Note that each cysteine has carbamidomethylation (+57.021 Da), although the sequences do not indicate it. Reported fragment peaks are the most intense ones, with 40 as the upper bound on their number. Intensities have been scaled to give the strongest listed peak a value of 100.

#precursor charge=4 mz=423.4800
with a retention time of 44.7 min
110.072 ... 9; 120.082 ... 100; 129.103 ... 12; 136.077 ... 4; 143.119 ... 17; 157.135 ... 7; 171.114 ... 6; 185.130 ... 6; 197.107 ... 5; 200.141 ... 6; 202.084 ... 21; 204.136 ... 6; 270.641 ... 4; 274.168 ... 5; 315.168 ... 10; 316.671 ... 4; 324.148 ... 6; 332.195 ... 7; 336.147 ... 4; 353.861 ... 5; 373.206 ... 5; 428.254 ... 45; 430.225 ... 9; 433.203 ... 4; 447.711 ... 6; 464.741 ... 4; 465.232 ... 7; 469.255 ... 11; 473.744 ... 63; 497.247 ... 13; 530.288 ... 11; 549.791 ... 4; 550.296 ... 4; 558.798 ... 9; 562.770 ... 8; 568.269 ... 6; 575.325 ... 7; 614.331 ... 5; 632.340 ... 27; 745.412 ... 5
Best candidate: KIADFGLSNLYHQGK [99%]
Modifications: none; Theoretical neutral mass: 1689.8839 Da; Explained intensity: 86%; Protein match: NUAK family SNF1-like kinase 2 (NUAK2, Q9H093); Measured neutral mass: 1689.891 Da; Order not fixed by the main ion series: K1-D4, G14-K15
Annotated peaks:
110.072 ... 9 [imm(H)]; 120.082 ... 100 [imm(F)]; 129.103 ... 12 [y1-H2O]; 136.077 ... 4 [imm(Y)]; 143.119 ... 17 [internal GL-CO]; 157.135 ... 7 [internal IA-CO]; 171.114 ... 6 [internal GL]; 185.130 ... 6 [internal IA]; 197.107 ... 5 [unknown]; 200.141 ... 6 [unknown]; 202.084 ... 21 [internal SN]; 204.136 ... 6 [y2]; 270.641 ... 4 [unknown]; 274.168 ... 5 [unknown]; 315.168 ... 10 [y3-NH3]; 316.671 ... 4 [b6 2+]; 324.148 ... 6 [unknown]; 332.195 ... 7 [y3]; 336.147 ... 4 [unknown]; 353.861 ... 5 [y9 3+]; 373.206 ... 5 [y6 2+]; 428.254 ... 45 [b4]; 430.225 ... 9 [y7 2+]; 433.203 ... 4 [unknown]; 447.711 ... 6 [unknown]; 464.741 ... 4 [b9-H2O 2+]; 465.232 ... 7 [b9-NH3 2+]; 469.255 ... 11 [y4]; 473.744 ... 63 [b9 2+]; 497.247 ... 13 [unknown]; 530.288 ... 11 [b10 2+]; 549.791 ... 4 [y10-H2O 2+]; 550.296 ... 4 [y10-H2O 2+ isotope]; 558.798 ... 9 [y10 2+]; 562.770 ... 8 [unknown]; 568.269 ... 6 [unknown]; 575.325 ... 7 [b5]; 614.331 ... 5 [b6-H2O]; 632.340 ... 27 [b6]; 745.412 ... 5 [b7]

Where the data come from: The sample was sourced from Homo sapiens. Which fragmentation method? HCD.